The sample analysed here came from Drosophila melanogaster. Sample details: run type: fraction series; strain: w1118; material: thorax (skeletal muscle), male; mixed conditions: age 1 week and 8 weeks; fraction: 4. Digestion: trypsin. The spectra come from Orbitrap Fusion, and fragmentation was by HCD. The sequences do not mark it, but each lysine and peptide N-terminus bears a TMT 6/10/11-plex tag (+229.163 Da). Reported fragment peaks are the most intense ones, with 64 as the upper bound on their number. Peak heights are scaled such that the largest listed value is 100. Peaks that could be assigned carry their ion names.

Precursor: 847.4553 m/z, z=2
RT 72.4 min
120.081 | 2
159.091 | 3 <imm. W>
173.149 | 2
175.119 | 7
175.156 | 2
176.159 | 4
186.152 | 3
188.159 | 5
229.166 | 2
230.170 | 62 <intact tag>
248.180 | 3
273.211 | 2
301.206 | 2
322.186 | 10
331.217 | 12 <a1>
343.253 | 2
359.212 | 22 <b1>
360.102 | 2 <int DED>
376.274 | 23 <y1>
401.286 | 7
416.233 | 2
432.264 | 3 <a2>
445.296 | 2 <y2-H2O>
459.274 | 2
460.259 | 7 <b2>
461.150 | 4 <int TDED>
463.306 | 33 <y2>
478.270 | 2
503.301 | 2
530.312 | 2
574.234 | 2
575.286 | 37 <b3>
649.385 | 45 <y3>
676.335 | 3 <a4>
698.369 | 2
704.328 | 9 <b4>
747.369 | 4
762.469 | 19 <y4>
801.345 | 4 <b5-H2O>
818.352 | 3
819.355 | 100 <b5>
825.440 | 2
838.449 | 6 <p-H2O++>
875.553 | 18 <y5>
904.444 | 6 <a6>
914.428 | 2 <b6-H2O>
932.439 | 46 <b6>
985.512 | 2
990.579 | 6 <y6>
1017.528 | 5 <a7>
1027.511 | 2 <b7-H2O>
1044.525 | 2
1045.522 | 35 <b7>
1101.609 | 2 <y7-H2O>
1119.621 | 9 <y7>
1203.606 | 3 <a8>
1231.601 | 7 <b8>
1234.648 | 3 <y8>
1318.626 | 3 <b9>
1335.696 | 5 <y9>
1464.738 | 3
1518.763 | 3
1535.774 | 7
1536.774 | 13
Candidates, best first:
* ETDEDIIWSK (almost certain, 99%)
Modified residues: only the fixed ones